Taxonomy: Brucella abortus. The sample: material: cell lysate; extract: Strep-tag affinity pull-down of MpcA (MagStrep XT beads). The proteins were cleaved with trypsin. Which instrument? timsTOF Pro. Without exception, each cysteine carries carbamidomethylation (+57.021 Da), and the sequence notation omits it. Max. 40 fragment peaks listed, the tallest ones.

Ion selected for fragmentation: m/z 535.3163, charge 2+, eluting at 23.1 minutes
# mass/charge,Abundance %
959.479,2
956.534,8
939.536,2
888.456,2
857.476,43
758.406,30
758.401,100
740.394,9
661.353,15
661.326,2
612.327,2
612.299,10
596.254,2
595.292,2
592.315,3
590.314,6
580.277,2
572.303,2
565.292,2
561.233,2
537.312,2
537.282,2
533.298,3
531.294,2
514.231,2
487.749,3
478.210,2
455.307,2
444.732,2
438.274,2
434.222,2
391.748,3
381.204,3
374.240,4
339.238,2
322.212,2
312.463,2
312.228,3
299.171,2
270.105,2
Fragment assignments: 312.23 -> b3+, 533.30 -> y5+, 572.30 -> y6-H2O+, 590.31 -> y6+, 661.35 -> y7+, 740.39 -> y8-H2O+, 758.41 -> y8+, 857.48 -> y9+, 956.53 -> y10+
First choice: IVVPAGTEGVK
Confidence: 0.99
Chemical formula: C48H84N12O15
Error: +0.1 ppm
Bonds covered: 6 of 10
Precursor neutral mass: 1068.618 Da
Residues the ladder does not order: T7-K11